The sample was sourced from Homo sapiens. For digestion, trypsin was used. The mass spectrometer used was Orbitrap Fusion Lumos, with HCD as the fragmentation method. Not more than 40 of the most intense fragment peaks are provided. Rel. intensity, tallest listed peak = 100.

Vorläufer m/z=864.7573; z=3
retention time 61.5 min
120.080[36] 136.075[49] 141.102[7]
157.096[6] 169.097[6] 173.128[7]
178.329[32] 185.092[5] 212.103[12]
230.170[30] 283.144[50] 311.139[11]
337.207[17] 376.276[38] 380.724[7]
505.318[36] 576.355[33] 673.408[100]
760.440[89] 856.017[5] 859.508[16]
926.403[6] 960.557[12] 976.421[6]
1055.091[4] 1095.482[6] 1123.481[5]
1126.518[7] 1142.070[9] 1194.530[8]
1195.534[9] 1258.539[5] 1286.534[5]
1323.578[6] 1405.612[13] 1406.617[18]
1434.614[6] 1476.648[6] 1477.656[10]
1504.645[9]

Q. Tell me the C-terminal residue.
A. Lysine [K].

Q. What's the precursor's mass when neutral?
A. 2591.250 Da, where the mass equals 3 times (m/z − 1.00728).

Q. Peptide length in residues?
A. It contains 21 residues.

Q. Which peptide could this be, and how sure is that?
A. YFGGTEDRLSC[+57.0215]FAQTVSPAEK[+229.1629]
Estimated confidence: 99%

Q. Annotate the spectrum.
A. 673.408 = y_4, 760.440 = y_5, 283.144 = a_2, 136.075 = imm Y, 376.276 = y_1, 120.080 = imm F, 505.318 = y_2, 576.355 = y_3, 230.170 = cleaved tag, 337.207 = y_4++, 859.508 = y_6, 960.557 = y_7, 311.139 = b_2, 1477.656 = a_13 isotope, 1504.645 = b_13, 1126.518 = b_10, 141.102 = int(PA-CO), 380.724 = y_5++, 169.097 = int(PA), 926.403 = b_8, 157.096 = int(SP-CO), 1476.648 = a_13, 185.092 = int(SP)

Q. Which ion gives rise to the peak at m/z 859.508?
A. m/z 859.508 = y_6; the last 6 residues (VSPAEK), charge 1+.